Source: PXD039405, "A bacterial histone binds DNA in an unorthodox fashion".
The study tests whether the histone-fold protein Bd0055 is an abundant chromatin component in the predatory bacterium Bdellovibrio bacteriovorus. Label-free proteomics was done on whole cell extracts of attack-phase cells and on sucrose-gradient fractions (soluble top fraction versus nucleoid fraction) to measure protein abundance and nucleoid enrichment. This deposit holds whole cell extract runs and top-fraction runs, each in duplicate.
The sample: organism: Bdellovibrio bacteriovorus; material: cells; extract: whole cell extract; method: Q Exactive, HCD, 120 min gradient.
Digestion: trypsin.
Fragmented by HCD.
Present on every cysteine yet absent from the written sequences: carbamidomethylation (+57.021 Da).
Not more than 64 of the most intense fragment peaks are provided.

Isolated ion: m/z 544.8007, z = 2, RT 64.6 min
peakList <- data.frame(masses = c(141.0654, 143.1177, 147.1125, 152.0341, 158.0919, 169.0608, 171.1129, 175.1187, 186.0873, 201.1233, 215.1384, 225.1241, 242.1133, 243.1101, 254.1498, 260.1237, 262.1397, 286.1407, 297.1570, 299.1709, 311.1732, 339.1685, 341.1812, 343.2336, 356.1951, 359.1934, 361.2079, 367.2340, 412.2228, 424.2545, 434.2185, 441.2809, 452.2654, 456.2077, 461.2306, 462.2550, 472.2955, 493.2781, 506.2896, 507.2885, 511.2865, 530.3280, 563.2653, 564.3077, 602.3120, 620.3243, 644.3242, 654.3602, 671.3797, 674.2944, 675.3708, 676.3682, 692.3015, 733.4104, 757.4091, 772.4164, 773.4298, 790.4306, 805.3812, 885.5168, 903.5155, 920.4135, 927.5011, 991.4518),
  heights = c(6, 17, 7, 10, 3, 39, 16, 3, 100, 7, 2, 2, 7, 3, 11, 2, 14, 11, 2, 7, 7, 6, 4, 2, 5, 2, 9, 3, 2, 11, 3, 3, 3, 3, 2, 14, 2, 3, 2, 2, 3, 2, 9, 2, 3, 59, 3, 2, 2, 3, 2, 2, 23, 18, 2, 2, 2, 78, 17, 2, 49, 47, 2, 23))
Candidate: GQLGIGTTVDK
Reliability: 0.99
Elemental formula: C46H81N13O17
Monoisotopic mass: 1087.5873 Da
Matched intensity: 61%
Bonds covered: 8 of 10
Protein: UVB-resistance protein (B9G79_06835, A0A1Z3N779)
Residues: 1059-1069
Taxon: Bdellovibrio bacteriovorus
Residues the ladder does not order: G1-Q2, G6-T7
Fragment annotation:
mz,ion
147.1125,y1
158.0919,a2
169.0608,b2-NH3
186.0873,b2
201.1233,int(TV)
242.1133,int(GTT-H2O)
260.1237,int(GTT)
262.1397,y2
299.1709,b3
339.1685,b4-NH3
356.1951,b4
359.1934,int(GTTV)
361.2079,y3
452.2654,y9^2
462.2550,y4
507.2885,y10-H2O^2
602.3120,y6-H2O
620.3243,y6
733.4104,y7
772.4164,y8-H2O
790.4306,y8
903.5155,y9
Likely also present: VADLEEQMR, charge 2, m/z 545.76; its peaks: b2 171.1129, y1 175.1187, b3 286.1407, y3 434.2185, y5 692.3015, y7 920.4135, y8 991.4518